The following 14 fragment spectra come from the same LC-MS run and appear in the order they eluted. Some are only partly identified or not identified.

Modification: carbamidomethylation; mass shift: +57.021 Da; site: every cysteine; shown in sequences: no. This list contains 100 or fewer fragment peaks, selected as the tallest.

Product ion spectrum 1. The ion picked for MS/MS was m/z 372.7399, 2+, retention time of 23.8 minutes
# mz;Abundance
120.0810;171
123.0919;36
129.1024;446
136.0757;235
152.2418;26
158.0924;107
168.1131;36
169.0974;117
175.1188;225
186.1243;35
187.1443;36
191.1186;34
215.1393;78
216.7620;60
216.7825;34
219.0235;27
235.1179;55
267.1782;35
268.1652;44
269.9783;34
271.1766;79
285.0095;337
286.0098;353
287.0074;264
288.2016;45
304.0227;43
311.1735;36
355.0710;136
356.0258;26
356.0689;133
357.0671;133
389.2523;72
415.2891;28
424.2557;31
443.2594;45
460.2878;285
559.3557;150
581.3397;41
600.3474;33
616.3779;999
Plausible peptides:
* KGVATLR: very high
Theoretical neutral mass: 743.4654 Da; Explained intensity: 46%
Annotation: 175.1188 [y1] | 288.2016 [y2] | 389.2523 [y3] | 460.2878 [y4] | 559.3557 [y5] | 616.3779 [y6] | 186.1243 [b2] | 158.0924 [y1-NH3] | 271.1766 [y2-NH3] | 443.2594 [y4-NH3] | 168.1131 [b2-H2O] | 169.0974 [b2-NH3] | 267.1782 [b3-H2O] | 268.1652 [b3-NH3] | 187.1443 [TL-CO internal] | 215.1393 [TL internal]

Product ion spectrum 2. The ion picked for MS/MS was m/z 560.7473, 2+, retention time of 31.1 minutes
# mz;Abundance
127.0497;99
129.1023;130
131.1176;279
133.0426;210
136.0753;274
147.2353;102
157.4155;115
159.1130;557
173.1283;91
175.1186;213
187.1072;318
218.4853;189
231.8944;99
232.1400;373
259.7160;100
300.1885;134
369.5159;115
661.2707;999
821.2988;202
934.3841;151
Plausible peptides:
* SVICPGCDGR: very high
Theoretical neutral mass: 1119.4801 Da; Explained intensity: 66%
Annotation: 175.1186 [y1] | 232.1400 [y2] | 661.2707 [y6] | 821.2988 [y7] | 934.3841 [y8] | 187.1072 [b2] | 300.1885 [b3] | 159.1130 [a2] | 133.0426 [immonium C(cam)]

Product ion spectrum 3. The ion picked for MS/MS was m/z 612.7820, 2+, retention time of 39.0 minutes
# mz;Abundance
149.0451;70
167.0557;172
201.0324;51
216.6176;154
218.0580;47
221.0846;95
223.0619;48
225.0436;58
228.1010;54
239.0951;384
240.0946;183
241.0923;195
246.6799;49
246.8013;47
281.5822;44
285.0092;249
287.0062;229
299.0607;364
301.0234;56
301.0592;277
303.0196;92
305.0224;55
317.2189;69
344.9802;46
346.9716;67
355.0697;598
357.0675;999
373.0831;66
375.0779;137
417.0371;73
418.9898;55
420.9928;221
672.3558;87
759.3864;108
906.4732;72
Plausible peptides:
* GCTFSPEEGLK: high
Theoretical neutral mass: 1223.5492 Da; Explained intensity: 6%
Annotation: 317.2189 [y3] | 672.3558 [y6] | 759.3864 [y7] | 218.0580 [b2]

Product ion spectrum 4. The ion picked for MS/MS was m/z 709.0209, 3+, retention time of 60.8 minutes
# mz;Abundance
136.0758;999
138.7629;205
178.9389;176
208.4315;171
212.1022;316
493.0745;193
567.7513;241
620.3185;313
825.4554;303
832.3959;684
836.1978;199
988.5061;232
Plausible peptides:
* LGLRNDGVYYAAPDSMVQR: low
Annotation: 620.3185 [y5] | 832.3959 [y7] | 825.4554 [b8] | 988.5061 [b9] | 136.0758 [immonium Y]

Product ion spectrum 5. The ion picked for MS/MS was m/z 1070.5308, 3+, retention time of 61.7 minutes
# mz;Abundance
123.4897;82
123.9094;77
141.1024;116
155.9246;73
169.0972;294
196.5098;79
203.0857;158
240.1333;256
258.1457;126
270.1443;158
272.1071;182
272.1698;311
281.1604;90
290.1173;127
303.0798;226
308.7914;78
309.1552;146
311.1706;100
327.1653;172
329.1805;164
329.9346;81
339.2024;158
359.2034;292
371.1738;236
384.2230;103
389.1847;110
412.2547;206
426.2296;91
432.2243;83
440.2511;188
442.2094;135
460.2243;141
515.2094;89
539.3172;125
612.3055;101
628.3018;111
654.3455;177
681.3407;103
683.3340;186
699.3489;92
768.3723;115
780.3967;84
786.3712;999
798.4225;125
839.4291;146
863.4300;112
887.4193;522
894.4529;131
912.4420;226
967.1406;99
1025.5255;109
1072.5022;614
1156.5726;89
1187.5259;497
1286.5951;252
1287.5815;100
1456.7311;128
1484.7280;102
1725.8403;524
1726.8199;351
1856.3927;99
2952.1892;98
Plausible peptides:
* MASVAPAAVSGEATGAIPATGLVDGQTPSNESPR: high
Theoretical neutral mass: 3208.5670 Da; Explained intensity: 73%
Annotation: 272.1698 [y2] | 359.2034 [y3] | 786.3712 [y7] | 887.4193 [y8] | 1072.5022 [y10] | 1187.5259 [y11] | 1286.5951 [y12] | 1725.8403 [y17] | 863.4300 [y17 2+] | 203.0857 [b2] | 290.1173 [b3] | 389.1847 [b4] | 460.2243 [b5] | 628.3018 [b7] | 699.3489 [b8] | 798.4225 [b9] | 1484.7280 [b17] | 768.3723 [y7-H2O] | 1025.5255 [y21-H2O 2+] | 272.1071 [b3-H2O] | 371.1738 [b4-H2O] | 442.2094 [b5-H2O] | 681.3407 [b8-H2O] | 780.3967 [b9-H2O] | 432.2243 [a5] | 141.1024 [AP-CO internal] | 169.0972 [AP internal] | 240.1333 [APA internal] | 258.1457 [ASV internal] | 270.1443 [PAT internal] | 309.1552 [QTP-H2O internal] | 311.1706 [APAA internal] | 327.1653 [QTP internal] | 329.1805 [ASVA internal] | 339.2024 [VAPA internal] | 440.2511 [PATGL internal] | 515.2094 [PSNES internal] | 539.3172 [PATGLV internal]

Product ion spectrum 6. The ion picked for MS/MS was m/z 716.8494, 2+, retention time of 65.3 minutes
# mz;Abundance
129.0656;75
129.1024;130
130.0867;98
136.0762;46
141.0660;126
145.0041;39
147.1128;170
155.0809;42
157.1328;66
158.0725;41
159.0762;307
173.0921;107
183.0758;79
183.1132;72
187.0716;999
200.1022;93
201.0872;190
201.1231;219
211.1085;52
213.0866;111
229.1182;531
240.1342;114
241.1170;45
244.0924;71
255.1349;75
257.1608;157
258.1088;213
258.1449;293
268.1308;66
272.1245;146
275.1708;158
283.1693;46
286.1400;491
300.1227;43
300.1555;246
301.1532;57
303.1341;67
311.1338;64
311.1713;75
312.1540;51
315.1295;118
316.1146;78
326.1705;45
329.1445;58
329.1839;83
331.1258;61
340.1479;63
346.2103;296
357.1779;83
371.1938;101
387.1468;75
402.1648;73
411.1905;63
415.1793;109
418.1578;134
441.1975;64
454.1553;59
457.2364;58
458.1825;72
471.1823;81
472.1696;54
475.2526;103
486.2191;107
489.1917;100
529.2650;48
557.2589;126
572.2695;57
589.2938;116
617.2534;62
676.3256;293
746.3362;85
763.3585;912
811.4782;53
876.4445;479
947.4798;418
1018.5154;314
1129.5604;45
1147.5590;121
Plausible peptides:
* GEVEAAISSNEAQK: very high
Theoretical neutral mass: 1431.6842 Da; Explained intensity: 79%
Annotation: 147.1128 [y1] | 275.1708 [y2] | 346.2103 [y3] | 475.2526 [y4] | 589.2938 [y5] | 676.3256 [y6] | 763.3585 [y7] | 876.4445 [y8] | 947.4798 [y9] | 1018.5154 [y10] | 1147.5590 [y11] | 187.0716 [b2] | 286.1400 [b3] | 415.1793 [b4] | 486.2191 [b5] | 557.2589 [b6] | 129.1024 [y1-H2O] | 130.0867 [y1-NH3] | 257.1608 [y2-H2O] | 329.1839 [y3-NH3] | 457.2364 [y4-H2O] | 572.2695 [y5-NH3] | 746.3362 [y7-NH3] | 268.1308 [b3-H2O] | 159.0762 [a2] | 258.1449 [a3] | 529.2650 [a6] | 173.0921 [EA-CO internal] | 183.0758 [EA-H2O internal] | 183.1132 [IS-H2O internal] | 200.1022 [AQ internal] | 201.0872 [EA internal] | 201.1231 [IS internal] | 211.1085 [EV-H2O internal] | 229.1182 [EV internal] | 244.0924 [NE internal] | 272.1245 [EAA internal] | 300.1555 [VEA internal] | 311.1338 [EAQ-H2O internal] | 315.1295 [NEA internal] | 329.1445 [EAQ internal] | 331.1258 [SNE internal] | 371.1938 [VEAA internal] | 402.1648 [SNEA internal] | 418.1578 [SSNE internal]

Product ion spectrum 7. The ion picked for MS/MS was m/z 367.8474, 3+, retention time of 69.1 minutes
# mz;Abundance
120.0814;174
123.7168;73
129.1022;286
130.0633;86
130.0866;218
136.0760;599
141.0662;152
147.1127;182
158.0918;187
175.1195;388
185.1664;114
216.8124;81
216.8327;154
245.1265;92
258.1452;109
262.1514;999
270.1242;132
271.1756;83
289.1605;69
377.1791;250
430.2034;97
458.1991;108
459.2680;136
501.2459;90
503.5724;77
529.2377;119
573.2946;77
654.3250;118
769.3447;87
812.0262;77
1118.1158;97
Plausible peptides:
* ADDRAPVDSR: very high
Theoretical neutral mass: 1100.5210 Da; Explained intensity: 44%
Annotation: 175.1195 [y1] | 262.1514 [y2] | 377.1791 [y3] | 573.2946 [y5] | 458.1991 [b4] | 529.2377 [b5] | 158.0918 [y1-NH3] | 245.1265 [y2-NH3] | 430.2034 [a4] | 501.2459 [a5]

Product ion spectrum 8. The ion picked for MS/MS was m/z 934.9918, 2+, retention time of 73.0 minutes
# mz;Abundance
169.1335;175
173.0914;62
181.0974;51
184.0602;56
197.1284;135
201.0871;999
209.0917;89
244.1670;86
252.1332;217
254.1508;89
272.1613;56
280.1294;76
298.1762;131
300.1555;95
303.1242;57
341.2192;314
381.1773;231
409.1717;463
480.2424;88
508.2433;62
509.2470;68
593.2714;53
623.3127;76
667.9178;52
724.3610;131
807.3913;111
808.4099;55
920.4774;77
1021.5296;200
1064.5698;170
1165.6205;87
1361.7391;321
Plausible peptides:
* (pyro)-QPAEVPVTPSTSHITPPK: high
Theoretical neutral mass: 1867.9680 Da; Explained intensity: 52%
Annotation: 244.1670 [y2] | 341.2192 [y3] | 1064.5698 [y10] | 1165.6205 [y11] | 1361.7391 [y13] | 209.0917 [b2] | 280.1294 [b3] | 409.1717 [b4] | 508.2433 [b5] | 181.0974 [a2] | 252.1332 [a3] | 381.1773 [a4] | 480.2424 [a5] | 298.1762 [PVT internal] | 300.1555 [AEV internal] | 623.3127 [PSTSHI internal]

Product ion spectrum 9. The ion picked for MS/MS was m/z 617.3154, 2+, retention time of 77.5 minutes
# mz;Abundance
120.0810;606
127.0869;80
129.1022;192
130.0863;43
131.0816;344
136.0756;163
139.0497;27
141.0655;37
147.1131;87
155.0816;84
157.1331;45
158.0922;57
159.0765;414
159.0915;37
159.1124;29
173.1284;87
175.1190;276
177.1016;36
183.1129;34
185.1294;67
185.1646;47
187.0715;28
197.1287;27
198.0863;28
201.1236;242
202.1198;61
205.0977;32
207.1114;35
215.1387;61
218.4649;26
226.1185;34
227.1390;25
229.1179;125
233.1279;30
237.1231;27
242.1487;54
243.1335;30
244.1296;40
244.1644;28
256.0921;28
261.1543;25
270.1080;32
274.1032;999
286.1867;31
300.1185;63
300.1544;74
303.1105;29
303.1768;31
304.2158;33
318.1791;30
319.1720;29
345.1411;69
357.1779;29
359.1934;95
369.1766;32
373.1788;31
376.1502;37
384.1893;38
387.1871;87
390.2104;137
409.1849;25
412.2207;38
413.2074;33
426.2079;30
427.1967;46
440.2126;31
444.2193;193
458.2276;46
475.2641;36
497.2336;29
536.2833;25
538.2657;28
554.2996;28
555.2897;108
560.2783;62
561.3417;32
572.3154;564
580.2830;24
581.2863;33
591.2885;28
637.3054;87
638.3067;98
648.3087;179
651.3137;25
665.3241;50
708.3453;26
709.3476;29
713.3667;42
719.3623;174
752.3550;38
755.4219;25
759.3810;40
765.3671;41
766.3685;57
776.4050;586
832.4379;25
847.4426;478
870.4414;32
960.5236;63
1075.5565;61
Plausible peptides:
* SADLAGFPGDRK: very high
Theoretical neutral mass: 1232.6149 Da; Explained intensity: 64%
Annotation: 147.1131 [y1] | 475.2641 [y4] | 572.3154 [y5] | 776.4050 [y7] | 847.4426 [y8] | 960.5236 [y9] | 1075.5565 [y10] | 159.0765 [b2] | 274.1032 [b3] | 387.1871 [b4] | 458.2276 [b5] | 129.1022 [y1-H2O] | 130.0863 [y1-NH3] | 286.1867 [y2-NH3] | 554.2996 [y5-H2O] | 555.2897 [y5-NH3] | 141.0655 [b2-H2O] | 256.0921 [b3-H2O] | 369.1766 [b4-H2O] | 440.2126 [b5-H2O] | 497.2336 [b6-H2O] | 131.0816 [a2] | 359.1934 [a4] | 127.0869 [PG-CO internal] | 155.0816 [PG internal] | 157.1331 [LA-CO internal] | 177.1016 [GF-CO internal] | 185.1294 [LA internal] | 187.0715 [AD internal] | 201.1236 [DL-CO internal] | 205.0977 [GF internal] | 229.1179 [DL internal] | 242.1487 [LAG internal] | 270.1080 [PGD internal] | 300.1544 [ADL internal] | 357.1779 [DLAG internal] | 426.2079 [PGDR internal] | 120.0810 [immonium F]

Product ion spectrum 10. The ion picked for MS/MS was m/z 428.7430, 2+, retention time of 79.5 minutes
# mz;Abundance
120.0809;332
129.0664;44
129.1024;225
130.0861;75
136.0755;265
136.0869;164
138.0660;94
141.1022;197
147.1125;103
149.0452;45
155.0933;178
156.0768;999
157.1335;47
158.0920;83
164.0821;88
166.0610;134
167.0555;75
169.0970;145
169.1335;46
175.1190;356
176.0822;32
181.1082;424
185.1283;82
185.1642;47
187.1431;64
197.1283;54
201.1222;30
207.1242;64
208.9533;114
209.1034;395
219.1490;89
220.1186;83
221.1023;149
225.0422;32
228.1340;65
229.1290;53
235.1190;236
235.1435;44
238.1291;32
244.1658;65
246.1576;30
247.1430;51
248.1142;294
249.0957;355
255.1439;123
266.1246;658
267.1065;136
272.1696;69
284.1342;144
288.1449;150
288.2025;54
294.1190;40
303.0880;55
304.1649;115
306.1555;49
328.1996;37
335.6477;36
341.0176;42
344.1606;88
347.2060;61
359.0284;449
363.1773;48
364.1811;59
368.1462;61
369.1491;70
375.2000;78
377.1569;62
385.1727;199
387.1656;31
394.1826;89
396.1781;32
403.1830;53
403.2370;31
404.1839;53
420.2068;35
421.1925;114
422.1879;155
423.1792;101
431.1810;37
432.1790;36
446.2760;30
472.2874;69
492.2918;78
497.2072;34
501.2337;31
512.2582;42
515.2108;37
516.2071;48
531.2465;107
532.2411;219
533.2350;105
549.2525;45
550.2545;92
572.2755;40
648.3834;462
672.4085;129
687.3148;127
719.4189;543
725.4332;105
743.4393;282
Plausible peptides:
* HAGVFVAR: very high
Theoretical neutral mass: 855.4715 Da; Explained intensity: 32%
Annotation: 175.1190 [y1] | 246.1576 [y2] | 492.2918 [y4] | 648.3834 [y6] | 719.4189 [y7] | 209.1034 [b2] | 266.1246 [b3] | 512.2582 [b5] | 158.0920 [y1-NH3] | 229.1290 [y2-NH3] | 328.1996 [y3-NH3] | 248.1142 [b3-H2O] | 181.1082 [a2] | 238.1291 [a3] | 228.1340 [AGV internal] | 304.1649 [GVF internal] | 375.2000 [AGVF internal] | 403.2370 [GVFV internal] | 120.0809 [immonium F]

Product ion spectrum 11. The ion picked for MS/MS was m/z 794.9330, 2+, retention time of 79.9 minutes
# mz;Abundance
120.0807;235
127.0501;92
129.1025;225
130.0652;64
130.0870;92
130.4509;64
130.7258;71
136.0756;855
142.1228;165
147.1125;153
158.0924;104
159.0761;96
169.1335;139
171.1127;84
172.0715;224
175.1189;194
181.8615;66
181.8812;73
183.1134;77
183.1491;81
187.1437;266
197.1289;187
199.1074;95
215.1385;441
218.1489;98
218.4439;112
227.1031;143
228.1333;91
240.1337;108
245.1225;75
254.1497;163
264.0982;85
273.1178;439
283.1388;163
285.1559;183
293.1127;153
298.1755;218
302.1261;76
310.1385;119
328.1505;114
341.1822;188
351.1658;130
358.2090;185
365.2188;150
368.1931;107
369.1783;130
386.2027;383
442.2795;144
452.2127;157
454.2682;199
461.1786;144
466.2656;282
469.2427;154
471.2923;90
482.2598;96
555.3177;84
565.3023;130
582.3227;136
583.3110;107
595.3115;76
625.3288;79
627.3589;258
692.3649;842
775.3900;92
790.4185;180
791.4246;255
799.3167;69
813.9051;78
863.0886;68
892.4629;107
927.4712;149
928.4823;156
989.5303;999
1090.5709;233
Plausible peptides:
* LTGNLTPVTPETFAK: very high
Theoretical neutral mass: 1587.8508 Da; Explained intensity: 58%
Annotation: 147.1125 [y1] | 218.1489 [y2] | 365.2188 [y3] | 466.2656 [y4] | 595.3115 [y5] | 692.3649 [y6] | 892.4629 [y8] | 989.5303 [y9] | 1090.5709 [y10] | 215.1385 [b2] | 386.2027 [b4] | 129.1025 [y1-H2O] | 130.0870 [y1-NH3] | 775.3900 [y7-H2O] | 197.1289 [b2-H2O] | 254.1497 [b3-H2O] | 368.1931 [b4-H2O] | 369.1783 [b4-NH3] | 482.2598 [b5-NH3] | 582.3227 [b6-H2O] | 583.3110 [b6-NH3] | 187.1437 [a2] | 358.2090 [a4] | 159.0761 [TG internal] | 171.1127 [TP-CO internal] | 172.0715 [GN internal] | 199.1074 [TP internal] | 227.1031 [PE internal] | 228.1333 [NL internal] | 273.1178 [TGN internal] | 285.1559 [GNL internal] | 298.1755 [TPV internal] | 310.1385 [TPE-H2O internal] | 328.1505 [TPE internal] | 120.0807 [immonium F]

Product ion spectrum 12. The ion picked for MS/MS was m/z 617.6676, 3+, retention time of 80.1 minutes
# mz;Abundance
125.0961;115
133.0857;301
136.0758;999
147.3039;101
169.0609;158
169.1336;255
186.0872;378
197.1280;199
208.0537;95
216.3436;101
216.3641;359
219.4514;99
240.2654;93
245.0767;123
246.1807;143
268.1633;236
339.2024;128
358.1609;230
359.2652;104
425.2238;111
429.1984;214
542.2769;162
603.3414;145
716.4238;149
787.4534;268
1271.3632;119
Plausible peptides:
* GQYTPVAAYLAIDEIVK: high
Theoretical neutral mass: 1849.9826 Da; Explained intensity: 69%
Annotation: 246.1807 [y2] | 359.2652 [y3] | 603.3414 [y5] | 716.4238 [y6] | 787.4534 [y7] | 186.0872 [b2] | 169.0609 [b2-NH3] | 169.1336 [PV-CO internal] | 197.1280 [PV internal] | 245.0767 [DE internal] | 268.1633 [PVA internal] | 339.2024 [PVAA internal] | 358.1609 [IDE internal] | 429.1984 [AIDE internal] | 136.0758 [immonium Y]

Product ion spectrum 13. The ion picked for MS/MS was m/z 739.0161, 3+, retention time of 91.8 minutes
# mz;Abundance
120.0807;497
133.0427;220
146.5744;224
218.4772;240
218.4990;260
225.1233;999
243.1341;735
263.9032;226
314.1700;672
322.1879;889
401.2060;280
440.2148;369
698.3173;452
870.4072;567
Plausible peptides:
* (ac)-SLASGVSIADECITAFNDFR: high
Theoretical neutral mass: 2214.0263 Da; Explained intensity: 86%
Annotation: 322.1879 [y2] | 698.3173 [y5] | 870.4072 [y7] | 243.1341 [b2] | 314.1700 [b3] | 401.2060 [b4] | 225.1233 [b2-H2O] | 440.2148 [b5-H2O] | 120.0807 [immonium F] | 133.0427 [immonium C(cam)]

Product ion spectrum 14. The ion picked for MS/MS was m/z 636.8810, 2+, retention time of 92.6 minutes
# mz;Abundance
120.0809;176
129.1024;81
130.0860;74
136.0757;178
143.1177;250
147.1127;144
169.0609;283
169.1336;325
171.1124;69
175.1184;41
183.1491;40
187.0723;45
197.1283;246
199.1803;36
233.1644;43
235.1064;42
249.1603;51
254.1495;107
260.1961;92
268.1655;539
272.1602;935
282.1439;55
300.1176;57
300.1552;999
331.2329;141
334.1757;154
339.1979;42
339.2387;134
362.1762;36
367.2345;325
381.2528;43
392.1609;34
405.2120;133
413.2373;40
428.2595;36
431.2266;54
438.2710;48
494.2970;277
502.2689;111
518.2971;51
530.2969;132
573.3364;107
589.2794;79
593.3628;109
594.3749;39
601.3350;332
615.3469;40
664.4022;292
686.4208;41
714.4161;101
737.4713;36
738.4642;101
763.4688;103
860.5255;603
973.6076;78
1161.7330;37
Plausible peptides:
* (ac)-SGLLPVAVYALK: very high
Theoretical neutral mass: 1271.7489 Da; Explained intensity: 80%
Annotation: 147.1127 [y1] | 260.1961 [y2] | 331.2329 [y3] | 494.2970 [y4] | 593.3628 [y5] | 664.4022 [y6] | 763.4688 [y7] | 860.5255 [y8] | 973.6076 [y9] | 187.0723 [b2] | 300.1552 [b3] | 413.2373 [b4] | 129.1024 [y1-H2O] | 130.0860 [y1-NH3] | 169.0609 [b2-H2O] | 282.1439 [b3-H2O] | 272.1602 [a3] | 143.1177 [GL-CO internal] | 169.1336 [PV-CO internal] | 171.1124 [GL internal] | 197.1283 [PV internal] | 235.1064 [YA internal] | 268.1655 [PVA internal] | 334.1757 [AVY internal] | 367.2345 [PVAV internal] | 405.2120 [AVYA internal] | 530.2969 [PVAVY internal] | 601.3350 [PVAVYA internal] | 136.0757 [immonium Y]

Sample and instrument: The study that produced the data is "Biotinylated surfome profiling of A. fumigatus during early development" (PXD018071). Species of origin: Aspergillus fumigatus CEA10. Surface proteins of Aspergillus fumigatus were labelled with Sulfo-NHS-LC-Biotin at several developmental stages (dormant conidia, swollen conidia, germlings, hyphae). Biotinylated samples were compared with non-biotinylated controls, and PBS and SDS extracts were analysed separately. Sample details: strain: CEA10; extract: SDS buffer extract. The proteins underwent trypsin digestion. Recorded on Q Exactive HF.